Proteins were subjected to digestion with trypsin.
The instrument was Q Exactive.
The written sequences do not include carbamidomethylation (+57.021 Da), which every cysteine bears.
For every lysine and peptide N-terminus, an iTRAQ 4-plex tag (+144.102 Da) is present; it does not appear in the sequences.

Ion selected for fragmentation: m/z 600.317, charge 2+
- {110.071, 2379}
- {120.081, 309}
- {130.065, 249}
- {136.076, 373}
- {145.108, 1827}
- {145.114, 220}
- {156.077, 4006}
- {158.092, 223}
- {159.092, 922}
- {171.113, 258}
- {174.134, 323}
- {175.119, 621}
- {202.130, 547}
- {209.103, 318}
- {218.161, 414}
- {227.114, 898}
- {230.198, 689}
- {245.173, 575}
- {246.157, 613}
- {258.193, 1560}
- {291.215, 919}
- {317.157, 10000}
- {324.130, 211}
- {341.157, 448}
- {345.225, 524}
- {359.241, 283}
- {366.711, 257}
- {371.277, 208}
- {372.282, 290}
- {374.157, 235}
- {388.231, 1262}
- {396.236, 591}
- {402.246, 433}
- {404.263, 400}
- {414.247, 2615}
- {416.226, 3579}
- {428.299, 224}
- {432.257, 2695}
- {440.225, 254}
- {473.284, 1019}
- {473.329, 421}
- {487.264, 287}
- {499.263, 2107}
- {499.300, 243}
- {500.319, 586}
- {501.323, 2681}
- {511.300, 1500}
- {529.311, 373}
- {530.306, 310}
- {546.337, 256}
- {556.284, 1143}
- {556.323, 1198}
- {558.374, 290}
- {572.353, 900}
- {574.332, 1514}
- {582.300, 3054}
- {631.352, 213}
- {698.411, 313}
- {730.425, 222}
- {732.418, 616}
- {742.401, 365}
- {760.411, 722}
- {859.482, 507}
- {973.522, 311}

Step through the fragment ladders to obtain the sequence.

At charge 2+, a precursor m/z of 600.317 gives a neutral mass of 1198.619 Da.

In the y series, reading runs from the C-terminus and begins at water plus a proton (19.018):
y1 156.077: +137.059 = H
y2 227.114: +71.037 = A
y3 341.157: +114.043 = N
y4 440.225: +99.068 = V
Spacing between the final y ion and MH+: 759.40 = a gap that this step does not resolve

Reading from the N-terminal end, the b series starts at a proton (1.007):
b1 246.157: +245.150 = T with the terminal +144.10
b2 359.241: +113.084 = L/I
b3 473.284: +114.043 = N
b4 574.332: +101.048 = T
b5 760.411: +186.079 = W
b6 859.482: +99.071 = V
b7 973.522: +114.040 = N
MH+ minus water minus the last b ion: 208.09 = a gap that fits A + H (order open)

The matched peptide is TLNTWVNAH, calculated mass 1198.622 Da. The mass differences alone cannot distinguish L from I.

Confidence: 0.99
What each peak is:
ion	m/z
y1	156.08
imm H	110.07
cleaved tag	145.11
b4	574.33
b4-18	556.32
b3	473.28
imm W	159.09
y2	227.11
b5	760.41
a5	732.42
b1	246.16
b6	859.48
y3	341.16
a1	218.16
b5-18	742.40
y2-18	209.10
b7	973.52
b2	359.24
a4	546.34
y4	440.23
y3-17	324.13